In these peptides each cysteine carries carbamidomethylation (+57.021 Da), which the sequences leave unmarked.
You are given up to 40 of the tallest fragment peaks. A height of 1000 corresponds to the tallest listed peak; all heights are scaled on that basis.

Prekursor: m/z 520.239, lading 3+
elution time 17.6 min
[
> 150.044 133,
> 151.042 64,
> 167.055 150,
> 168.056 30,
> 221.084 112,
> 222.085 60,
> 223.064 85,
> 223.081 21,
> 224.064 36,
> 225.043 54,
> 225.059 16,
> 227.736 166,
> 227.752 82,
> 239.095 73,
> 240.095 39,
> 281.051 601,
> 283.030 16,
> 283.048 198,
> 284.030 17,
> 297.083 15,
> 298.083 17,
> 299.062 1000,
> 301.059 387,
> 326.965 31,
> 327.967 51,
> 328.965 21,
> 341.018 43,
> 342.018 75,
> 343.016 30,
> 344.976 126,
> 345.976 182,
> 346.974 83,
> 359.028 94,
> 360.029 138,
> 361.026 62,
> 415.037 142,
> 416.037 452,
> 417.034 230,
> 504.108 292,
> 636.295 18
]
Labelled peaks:
636.30	y6
Assignment: CNVQHGNLGSETSR
Posterior probability: 0.60
Observed mass: 1557.695 Da

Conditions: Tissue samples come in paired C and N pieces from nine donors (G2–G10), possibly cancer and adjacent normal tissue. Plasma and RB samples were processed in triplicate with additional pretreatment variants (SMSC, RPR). For digestion, trypsin was used. Which fragmentation method? HCD.